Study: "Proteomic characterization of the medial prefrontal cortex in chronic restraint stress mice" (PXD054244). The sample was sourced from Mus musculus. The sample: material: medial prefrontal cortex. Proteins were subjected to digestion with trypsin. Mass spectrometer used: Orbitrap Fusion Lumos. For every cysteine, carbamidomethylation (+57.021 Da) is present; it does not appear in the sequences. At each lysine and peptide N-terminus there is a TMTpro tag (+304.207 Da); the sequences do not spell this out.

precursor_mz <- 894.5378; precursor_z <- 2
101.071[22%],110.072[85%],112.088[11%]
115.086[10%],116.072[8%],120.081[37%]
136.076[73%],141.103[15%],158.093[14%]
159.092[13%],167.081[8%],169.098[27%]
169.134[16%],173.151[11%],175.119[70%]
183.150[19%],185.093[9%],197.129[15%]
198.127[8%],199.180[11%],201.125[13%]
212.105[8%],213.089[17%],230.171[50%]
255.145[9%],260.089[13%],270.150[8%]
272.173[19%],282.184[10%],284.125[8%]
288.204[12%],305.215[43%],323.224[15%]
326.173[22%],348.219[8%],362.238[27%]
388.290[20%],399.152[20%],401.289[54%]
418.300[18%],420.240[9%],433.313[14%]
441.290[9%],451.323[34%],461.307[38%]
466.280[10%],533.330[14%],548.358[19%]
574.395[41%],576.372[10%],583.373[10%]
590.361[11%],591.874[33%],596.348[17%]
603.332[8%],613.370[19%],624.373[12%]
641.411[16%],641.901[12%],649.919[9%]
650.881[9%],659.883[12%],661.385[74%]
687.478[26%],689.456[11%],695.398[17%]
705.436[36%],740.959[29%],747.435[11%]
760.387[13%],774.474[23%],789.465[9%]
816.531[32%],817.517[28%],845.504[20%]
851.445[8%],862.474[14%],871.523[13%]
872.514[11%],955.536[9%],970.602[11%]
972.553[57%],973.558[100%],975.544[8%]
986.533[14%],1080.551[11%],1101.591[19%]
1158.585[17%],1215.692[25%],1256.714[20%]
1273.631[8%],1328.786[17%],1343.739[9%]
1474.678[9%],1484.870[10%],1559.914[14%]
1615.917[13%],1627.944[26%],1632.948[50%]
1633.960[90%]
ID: GVLIEPVYPDIIR
Probability: 99%
Other candidates: none found
PTMs: only the fixed ones; Precursor error: +5.2 ppm; Bonds covered: 9 of 12; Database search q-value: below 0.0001; Source protein: Serine/threonine-protein phosphatase 2A 56 kDa regulatory subunit beta isoform (Ppp2r5b, Q6PD28); Location: 119-131; Species: Mus musculus; Neutral mass: 1787.061 Da; Stretches of unproven order: P6-Y8, P9-D10
Ions assigned: 175.119 (y1); 288.204 (y2); 401.289 (y3); 613.370 (y5); 972.553 (y8); 1101.591 (y9); 362.238 (b1); 461.307 (b2); 574.395 (b3); 687.478 (b4); 816.531 (b5); 158.093 (y1-NH3); 596.348 (y5-NH3); 955.536 (y8-NH3); 433.313 (a2); 326.173 (EPV internal); 112.088 (Imm-R-NH3); 136.076 (Imm-Y); 305.215 (cleaved tag)